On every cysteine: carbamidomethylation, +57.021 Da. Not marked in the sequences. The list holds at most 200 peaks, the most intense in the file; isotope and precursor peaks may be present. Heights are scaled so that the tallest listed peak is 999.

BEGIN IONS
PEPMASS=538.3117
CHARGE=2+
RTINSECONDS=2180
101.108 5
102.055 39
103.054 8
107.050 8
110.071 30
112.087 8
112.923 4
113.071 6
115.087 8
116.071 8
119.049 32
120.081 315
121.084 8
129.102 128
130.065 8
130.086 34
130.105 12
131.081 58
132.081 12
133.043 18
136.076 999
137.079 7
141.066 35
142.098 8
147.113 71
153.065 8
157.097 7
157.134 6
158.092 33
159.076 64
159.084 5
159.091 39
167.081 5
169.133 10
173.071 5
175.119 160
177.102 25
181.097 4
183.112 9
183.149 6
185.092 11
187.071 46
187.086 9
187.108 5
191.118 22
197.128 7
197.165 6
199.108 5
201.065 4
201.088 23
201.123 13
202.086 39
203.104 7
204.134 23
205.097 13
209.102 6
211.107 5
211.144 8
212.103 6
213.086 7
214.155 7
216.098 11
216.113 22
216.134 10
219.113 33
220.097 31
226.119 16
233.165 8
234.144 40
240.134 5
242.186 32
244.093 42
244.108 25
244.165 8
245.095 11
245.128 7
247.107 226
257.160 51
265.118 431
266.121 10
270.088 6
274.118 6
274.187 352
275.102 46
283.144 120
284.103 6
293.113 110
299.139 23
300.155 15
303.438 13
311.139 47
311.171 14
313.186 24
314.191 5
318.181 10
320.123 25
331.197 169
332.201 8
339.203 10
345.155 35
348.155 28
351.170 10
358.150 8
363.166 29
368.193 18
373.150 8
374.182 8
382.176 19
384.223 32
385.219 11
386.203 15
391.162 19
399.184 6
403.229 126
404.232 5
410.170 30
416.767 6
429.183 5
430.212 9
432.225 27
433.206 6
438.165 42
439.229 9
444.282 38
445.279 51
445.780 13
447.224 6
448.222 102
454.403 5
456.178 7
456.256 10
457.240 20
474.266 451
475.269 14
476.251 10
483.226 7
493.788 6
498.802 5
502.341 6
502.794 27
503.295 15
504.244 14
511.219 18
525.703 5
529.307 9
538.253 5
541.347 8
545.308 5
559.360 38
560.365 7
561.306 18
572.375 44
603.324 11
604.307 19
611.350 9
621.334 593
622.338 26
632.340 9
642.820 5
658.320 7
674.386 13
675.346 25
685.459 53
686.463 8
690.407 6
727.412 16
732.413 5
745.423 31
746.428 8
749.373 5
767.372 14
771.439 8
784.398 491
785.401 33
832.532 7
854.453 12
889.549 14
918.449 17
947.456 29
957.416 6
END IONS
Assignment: ADGFLKIPSK
Probability correct: 99%
Close rivals: none close
PTMs: none | Elemental formula: C50H82N12O14 | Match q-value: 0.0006 | Taxon: Bos taurus | Neutral mass: 1074.609 Da
Matched peaks: {"120.081": "imm F", "331.197": "y3", "129.102": "y1-H2O", "147.113": "y1", "159.076": "a2", "685.459": "y6", "445.279": "y8^2", "187.071": "b2", "572.375": "y5", "244.093": "b3", "234.144": "y2", "444.282": "y4", "130.086": "y1-NH3", "745.423": "b7", "363.166": "a4", "502.794": "y9^2", "313.186": "y3-H2O", "391.162": "b4", "727.412": "b7-H2O", "503.295": "y9^2 13C", "889.549": "y8", "504.244": "b5", "445.780": "y8^2 13C", "130.105": "y1-H2O 13C", "245.095": "b3 13C", "216.098": "a3", "456.256": "b9-H2O^2", "216.134": "y2-H2O", "476.251": "a5", "529.307": "precursor-H2O^2", "632.340": "b6", "121.084": "imm F 13C", "373.150": "b4-H2O", "746.428": "b7 13C", "332.201": "y3 13C", "686.463": "y6 13C", "832.532": "y7", "493.788": "y9-H2O^2", "416.767": "y7^2", "314.191": "y3-H2O 13C", "101.108": "imm K"}

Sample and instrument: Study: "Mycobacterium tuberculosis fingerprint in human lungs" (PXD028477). The study's record names Homo sapiens and Mycobacterium tuberculosis H37Rv. Sample conditions: material: exhaled breath condensate; extract: total protein, trypsin digest. The proteins were cleaved with trypsin. Recorded on Q Exactive HF-X.